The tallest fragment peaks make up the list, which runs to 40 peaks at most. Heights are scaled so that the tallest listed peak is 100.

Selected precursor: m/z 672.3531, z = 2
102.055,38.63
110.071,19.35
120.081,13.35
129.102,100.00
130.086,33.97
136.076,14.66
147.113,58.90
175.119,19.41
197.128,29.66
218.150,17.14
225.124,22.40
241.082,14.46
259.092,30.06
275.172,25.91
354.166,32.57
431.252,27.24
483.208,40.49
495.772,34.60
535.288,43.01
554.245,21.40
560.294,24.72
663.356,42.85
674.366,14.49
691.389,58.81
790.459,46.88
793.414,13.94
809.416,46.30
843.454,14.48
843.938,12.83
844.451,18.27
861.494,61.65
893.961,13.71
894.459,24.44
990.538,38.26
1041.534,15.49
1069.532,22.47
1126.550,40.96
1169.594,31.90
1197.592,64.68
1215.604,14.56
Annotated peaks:
| m/z | ion |
|---|---|
| 102.055 | E immonium |
| 129.102 | y1-H2O |
| 130.086 | y1-NH3 |
| 136.076 | Y immonium |
| 147.113 | y1 |
| 197.128 | a2 |
| 218.150 | y2 |
| 225.124 | b2 |
| 241.082 | internal EE-H2O |
| 259.092 | internal EE |
| 275.172 | y3 |
| 354.166 | b3 |
| 431.252 | y8^2 |
| 483.208 | b4 |
| 495.772 | y9^2 |
| 535.288 | y5 |
| 554.245 | b5 |
| 560.294 | y10^2 |
| 674.366 | y6-NH3 |
| 691.389 | y6 |
| 790.459 | y7 |
| 809.416 | b7 |
| 861.494 | y8 |
| 990.538 | y9 |
| 1041.534 | a9 |
| 1069.532 | b9 |
| 1126.550 | b10 |
| 1169.594 | a11 |
| 1197.592 | b11 |
First choice: (pyro)-QLEEAVRPYGAK (prob. 99%)
Chemical formula: C60H94N16O19 | Share of listed intensity explained: 84% | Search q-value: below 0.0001 | Measured neutral mass: 1342.692 Da

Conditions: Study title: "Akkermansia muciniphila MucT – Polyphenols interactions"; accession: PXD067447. Taxonomy: Akkermansia muciniphila ATCC BAA-835. Sample details: strain: MucT (ATCC BAA-835); material: cells; medium: basal medium; treatment: vehicle control; time: 21 h. The proteins underwent trypsin digestion. Instrument and fragmentation method: Orbitrap Exploris 480, HCD.